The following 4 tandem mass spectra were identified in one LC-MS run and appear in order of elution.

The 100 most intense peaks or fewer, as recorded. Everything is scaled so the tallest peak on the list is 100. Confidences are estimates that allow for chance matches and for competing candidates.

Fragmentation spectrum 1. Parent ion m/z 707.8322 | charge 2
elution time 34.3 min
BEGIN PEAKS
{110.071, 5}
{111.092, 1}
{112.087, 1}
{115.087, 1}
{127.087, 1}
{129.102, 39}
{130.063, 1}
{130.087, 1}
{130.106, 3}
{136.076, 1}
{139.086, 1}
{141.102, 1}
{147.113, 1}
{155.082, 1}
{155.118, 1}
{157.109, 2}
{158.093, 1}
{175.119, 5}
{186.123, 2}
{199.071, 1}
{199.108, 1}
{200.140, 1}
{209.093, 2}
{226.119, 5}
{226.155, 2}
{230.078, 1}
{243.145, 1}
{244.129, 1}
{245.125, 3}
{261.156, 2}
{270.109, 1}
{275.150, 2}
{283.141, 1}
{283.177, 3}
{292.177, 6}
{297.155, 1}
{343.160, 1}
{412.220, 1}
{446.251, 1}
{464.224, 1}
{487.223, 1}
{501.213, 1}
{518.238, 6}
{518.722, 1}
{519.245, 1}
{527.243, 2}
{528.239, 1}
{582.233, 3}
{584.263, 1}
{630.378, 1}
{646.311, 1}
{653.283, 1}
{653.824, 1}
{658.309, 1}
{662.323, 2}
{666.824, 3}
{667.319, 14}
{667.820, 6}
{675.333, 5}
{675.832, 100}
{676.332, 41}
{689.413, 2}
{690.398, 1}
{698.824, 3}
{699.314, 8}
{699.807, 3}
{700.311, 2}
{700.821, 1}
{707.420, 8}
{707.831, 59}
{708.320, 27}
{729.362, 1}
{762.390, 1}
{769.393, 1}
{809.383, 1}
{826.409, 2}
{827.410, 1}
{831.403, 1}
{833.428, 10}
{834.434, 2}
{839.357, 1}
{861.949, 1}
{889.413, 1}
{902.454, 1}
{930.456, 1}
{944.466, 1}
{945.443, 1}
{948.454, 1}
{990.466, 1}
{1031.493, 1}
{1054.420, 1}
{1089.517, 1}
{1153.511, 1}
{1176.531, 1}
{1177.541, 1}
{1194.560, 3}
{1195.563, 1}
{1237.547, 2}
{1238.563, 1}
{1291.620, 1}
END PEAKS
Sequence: RYM(ox)DAWNTVSR - fairly high, 90%
Mods: oxidation on M3
Molecular formula: C60H91N19O19S
Bonds covered: 7 of 10
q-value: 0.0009
Assigned peaks: 675.832 prec-CH4SO++, 707.831 prec++, 676.332 prec-CH4SO++ isotope, 833.428 y(7), 699.314 prec-NH3++, 518.238 b(4)-CH4SO, 292.177 a(2), 175.119 y(1), 582.233 b(4), 245.125 y(2)-NH3, 698.824 prec-H2O++, 1194.560 y(10)-CH4SO, 157.109 y(1)-H2O, 834.434 y(7) isotope, 112.087 imm R-NH3, 1195.563 y(10)-CH4SO isotope, 1031.493 y(9)-CH4SO, 948.454 y(8), 518.722 b(8)-H2O++, 158.093 y(1)-NH3, 930.456 y(8)-H2O, 1089.517 b(9)-CH4SO, 1054.420 b(8), 1153.511 b(9), 839.357 b(6), 762.390 y(6), 653.283 b(5), 519.245 b(4)-CH4SO isotope, 136.076 imm Y

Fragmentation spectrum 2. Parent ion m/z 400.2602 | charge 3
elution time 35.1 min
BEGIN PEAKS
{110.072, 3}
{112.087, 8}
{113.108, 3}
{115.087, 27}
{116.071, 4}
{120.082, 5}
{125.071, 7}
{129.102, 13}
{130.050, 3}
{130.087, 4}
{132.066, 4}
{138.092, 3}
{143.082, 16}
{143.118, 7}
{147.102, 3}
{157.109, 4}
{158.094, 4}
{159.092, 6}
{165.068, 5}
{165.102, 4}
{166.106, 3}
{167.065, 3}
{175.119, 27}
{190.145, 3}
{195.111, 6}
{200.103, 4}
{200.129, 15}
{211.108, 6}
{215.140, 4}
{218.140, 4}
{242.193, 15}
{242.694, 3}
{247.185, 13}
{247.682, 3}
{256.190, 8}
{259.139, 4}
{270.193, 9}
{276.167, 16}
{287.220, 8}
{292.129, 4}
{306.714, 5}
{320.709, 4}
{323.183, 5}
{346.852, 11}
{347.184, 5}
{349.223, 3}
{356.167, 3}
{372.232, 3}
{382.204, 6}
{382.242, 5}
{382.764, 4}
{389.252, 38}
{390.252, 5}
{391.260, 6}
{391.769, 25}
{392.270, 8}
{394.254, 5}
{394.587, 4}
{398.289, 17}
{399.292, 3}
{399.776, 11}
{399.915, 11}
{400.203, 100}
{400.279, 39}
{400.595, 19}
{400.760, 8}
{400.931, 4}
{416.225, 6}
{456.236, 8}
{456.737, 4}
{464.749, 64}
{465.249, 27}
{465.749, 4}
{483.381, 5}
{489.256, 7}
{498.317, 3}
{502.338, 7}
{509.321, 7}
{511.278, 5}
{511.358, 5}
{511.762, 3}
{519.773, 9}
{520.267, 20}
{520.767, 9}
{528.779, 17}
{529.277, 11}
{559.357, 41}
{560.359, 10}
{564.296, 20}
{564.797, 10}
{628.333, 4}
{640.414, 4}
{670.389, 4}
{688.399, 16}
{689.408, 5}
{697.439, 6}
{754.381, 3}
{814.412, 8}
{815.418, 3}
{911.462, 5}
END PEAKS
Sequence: RIKLEGIITR - high, 99%
Mods: none
Molecular formula: C53H99N17O14
Bonds covered: 8 of 9
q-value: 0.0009
Assigned peaks: 559.357 y(5), 389.252 y(3), 175.119 y(1), 398.289 b(3), 688.399 y(6), 276.167 y(2), 247.185 b(4)-H2O++, 560.359 y(5) isotope, 270.193 b(2), 256.190 b(4)++, 112.087 imm R-NH3, 502.338 y(4), 697.439 b(6), 689.408 y(6) isotope, 390.252 y(3) isotope, 394.254 prec-H2O+++, 259.139 y(2)-NH3, 670.389 y(6)-H2O, 320.709 b(5)++, 158.094 y(1)-NH3, 157.109 y(1)-H2O, 394.587 prec-H2O+++ isotope, 640.414 b(5), 349.223 b(6)++, 399.292 b(3) isotope

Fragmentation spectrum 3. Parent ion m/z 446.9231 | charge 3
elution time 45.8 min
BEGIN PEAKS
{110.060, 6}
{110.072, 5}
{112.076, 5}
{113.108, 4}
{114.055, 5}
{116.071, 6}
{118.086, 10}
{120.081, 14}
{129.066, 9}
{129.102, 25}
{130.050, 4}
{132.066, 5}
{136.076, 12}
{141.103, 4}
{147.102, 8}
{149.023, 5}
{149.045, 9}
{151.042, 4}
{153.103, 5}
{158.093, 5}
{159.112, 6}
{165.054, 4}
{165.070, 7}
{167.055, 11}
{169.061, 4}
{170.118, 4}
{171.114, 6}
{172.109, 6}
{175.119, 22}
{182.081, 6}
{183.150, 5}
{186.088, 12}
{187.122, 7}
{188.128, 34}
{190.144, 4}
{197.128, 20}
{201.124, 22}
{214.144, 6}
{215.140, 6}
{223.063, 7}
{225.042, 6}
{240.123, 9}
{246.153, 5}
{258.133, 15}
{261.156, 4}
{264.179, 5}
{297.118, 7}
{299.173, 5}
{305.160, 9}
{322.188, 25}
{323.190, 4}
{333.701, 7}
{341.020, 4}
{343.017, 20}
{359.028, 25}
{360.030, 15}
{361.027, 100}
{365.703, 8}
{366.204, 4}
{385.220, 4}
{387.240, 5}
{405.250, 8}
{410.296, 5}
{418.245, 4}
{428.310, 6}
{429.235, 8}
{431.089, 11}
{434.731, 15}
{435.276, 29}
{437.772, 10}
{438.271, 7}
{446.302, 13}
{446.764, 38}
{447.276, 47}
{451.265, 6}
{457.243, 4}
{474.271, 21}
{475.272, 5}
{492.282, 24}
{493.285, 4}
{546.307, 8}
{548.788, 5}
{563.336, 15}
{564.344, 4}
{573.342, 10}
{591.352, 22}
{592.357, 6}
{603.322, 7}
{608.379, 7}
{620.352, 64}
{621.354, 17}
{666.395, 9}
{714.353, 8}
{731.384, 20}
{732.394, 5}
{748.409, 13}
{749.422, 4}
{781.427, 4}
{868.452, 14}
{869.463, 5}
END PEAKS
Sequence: KYLSVQGQLFR - high, 99%
Mods: none
Molecular formula: C62H99N17O16
Bonds covered: 8 of 10
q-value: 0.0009
Assigned peaks: 620.352 y(5), 435.276 y(3), 322.188 y(2), 492.282 b(4), 175.119 y(1), 591.352 b(5), 474.271 b(4)-H2O, 731.384 y(6)-NH3, 621.354 y(5) isotope, 563.336 y(4), 120.081 imm F, 748.409 y(6), 136.076 imm Y, 573.342 b(5)-H2O, 305.160 y(2)-NH3, 546.307 y(4)-NH3, 405.250 b(3), 603.322 y(5)-NH3, 592.357 b(5) isotope, 732.394 y(6)-NH3 isotope, 387.240 b(3)-H2O, 158.093 y(1)-NH3, 475.272 b(4)-H2O isotope, 299.173 internal-GQL, 493.285 b(4) isotope, 564.344 y(4) isotope, 418.245 y(3)-NH3, 323.190 y(2) isotope

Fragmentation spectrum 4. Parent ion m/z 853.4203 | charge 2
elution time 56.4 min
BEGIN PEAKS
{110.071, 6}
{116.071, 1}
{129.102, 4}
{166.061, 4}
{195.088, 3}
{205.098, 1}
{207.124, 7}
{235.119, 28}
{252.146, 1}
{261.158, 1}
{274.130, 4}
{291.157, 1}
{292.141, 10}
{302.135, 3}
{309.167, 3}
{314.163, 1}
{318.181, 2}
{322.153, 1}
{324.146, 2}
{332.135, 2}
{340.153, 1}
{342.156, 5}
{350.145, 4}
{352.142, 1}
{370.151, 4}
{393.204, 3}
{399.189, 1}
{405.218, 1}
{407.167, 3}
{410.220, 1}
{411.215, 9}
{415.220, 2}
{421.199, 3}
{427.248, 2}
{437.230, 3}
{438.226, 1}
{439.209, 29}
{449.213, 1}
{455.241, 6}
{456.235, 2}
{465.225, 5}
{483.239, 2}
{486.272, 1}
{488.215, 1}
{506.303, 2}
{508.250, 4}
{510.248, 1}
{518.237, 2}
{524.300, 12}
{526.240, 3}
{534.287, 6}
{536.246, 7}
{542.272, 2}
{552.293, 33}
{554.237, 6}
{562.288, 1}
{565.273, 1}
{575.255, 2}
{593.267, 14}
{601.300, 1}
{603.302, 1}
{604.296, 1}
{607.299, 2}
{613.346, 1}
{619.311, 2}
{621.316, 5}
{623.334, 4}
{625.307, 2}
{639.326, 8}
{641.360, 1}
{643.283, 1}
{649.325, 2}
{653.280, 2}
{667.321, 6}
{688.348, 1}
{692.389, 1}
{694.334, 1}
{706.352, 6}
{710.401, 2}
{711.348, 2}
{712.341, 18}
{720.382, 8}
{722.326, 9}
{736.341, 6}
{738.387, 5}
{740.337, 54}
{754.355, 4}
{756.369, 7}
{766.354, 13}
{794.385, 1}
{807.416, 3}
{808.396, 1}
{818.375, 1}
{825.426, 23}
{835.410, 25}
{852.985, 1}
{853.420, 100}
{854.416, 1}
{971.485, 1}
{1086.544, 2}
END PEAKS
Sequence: FLSSVGFSVVM(ox)MSIW - fairly high, 85%; alternatively FLSSVGFSVVMM(ox)SIW - very low, 5%
Too few site-determining ions to place the modification firmly.
Mods: oxidation on M11
Molecular formula: C80H120N16O21S2
Bonds covered: 8 of 14
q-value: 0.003
Assigned peaks for the first candidate: 853.420 prec++, 825.426 b(8), 720.382 b(7)-H2O, 536.246 y(4), 534.287 b(5), 738.387 b(7), 807.416 b(8)-H2O, 518.237 y(4)-H2O, 318.181 y(2), 405.218 y(3), 205.098 y(1), 261.158 b(2)

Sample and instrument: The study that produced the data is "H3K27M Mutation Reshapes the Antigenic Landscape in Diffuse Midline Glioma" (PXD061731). Source organism: Homo sapiens. The study asks how the H3K27M histone mutation shapes HLA class I peptide presentation in paediatric diffuse midline glioma. Patient-derived H3K27M-mutant cell lines and isogenic lines with the mutant allele knocked out were profiled by immunopeptidomics, basal and after IFN-gamma stimulation. This subset holds the untreated BT245 parental and knockout samples, each as two acetonitrile fraction pools. Cell pellets lysed in CHAPS buffer; HLA-I complexes immunoprecipitated with W6/32 on magnetic protein A beads; acid elution, C18 cleanup, stepwise acetonitrile fractions pooled into three pools; nanoLC C18 90-min gradient, Orbitrap Exploris 480 DDA, HCD. The sample: strain: BT245; material: cells; genotype: H3K27M mutant (parental); health: diffuse midline glioma, H3K27-altered; treatment: untreated; medium: tumour stem medium; extract: HLA class I immunoprecipitation (W6/32). Sample preparation did not include digestion with a protease. Mass spectrometer Orbitrap Exploris 480, fragmentation HCD.